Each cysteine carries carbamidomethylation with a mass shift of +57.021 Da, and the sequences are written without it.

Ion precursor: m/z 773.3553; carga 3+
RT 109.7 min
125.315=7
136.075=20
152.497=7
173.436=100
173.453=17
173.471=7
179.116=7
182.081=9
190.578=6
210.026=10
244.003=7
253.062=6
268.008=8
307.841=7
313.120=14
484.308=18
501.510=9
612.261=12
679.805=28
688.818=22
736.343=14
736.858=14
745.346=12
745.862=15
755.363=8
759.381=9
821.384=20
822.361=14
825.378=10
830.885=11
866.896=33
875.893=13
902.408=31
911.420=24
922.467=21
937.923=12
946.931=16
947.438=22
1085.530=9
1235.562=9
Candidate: TLDDSQHHQNLSLCTAALMY
P(correct): 0.90
Modifications: only the fixed ones
Calculated monoisotopic mass: 2317.0467 Da
Precursor error: -1.1 ppm
Explained intensity: 47%
Protein: Wings apart-like protein homolog (Wapl, Q65Z40)
Taxon: Mus musculus
Stretches of unproven order: T1-S12
Interpreted peaks:
ion	m/z
imm Y	136.075
y(1)	182.081
y(2)	313.120
b(12)-H2O 2+	679.805
b(12) 2+	688.818
b(13)-H2O 2+	736.343
b(13) 2+	745.346
y(14)-NH3 2+	821.384
b(14) 2+	825.378
b(15)-H2O 2+	866.896
b(15) 2+	875.893
b(16)-H2O 2+	902.408
b(16) 2+	911.420
b(17)-H2O 2+	937.923
b(17) 2+	946.931
b(17) 2+ iso1	947.438

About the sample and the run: Origin (species): Mus musculus. Conditions of this sample: material: testis lysate; treatment: SLX/SLXL1 antibody immunoprecipitation. Digestion protease: trypsin. Tandem mass spectra were obtained by HCD.